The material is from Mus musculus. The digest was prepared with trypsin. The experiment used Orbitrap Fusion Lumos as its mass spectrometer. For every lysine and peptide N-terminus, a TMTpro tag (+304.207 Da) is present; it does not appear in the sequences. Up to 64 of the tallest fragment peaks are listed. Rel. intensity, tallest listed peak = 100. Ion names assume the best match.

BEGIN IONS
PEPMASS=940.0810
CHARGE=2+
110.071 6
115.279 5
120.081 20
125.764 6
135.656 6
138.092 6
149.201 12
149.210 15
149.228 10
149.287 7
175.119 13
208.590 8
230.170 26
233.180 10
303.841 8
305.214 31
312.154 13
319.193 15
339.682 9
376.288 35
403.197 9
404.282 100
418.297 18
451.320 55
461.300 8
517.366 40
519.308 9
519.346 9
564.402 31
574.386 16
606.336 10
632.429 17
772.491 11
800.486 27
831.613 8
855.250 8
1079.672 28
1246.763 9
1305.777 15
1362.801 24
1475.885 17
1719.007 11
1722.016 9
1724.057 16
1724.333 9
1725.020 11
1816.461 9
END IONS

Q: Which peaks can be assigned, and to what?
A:
ion	m/z
y1	451.320
y2	564.402
y7	1079.672
y9	1305.777
y10	1362.801
y11	1475.885
b1	404.282
b2	517.366
b3	574.386
b5	800.486
a1	376.288
a5	772.491
int PTGF	403.197
imm F	120.081
whole tag	305.214

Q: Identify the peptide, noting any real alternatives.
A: VIGPEPTGFLLK
Confidence in the match: very high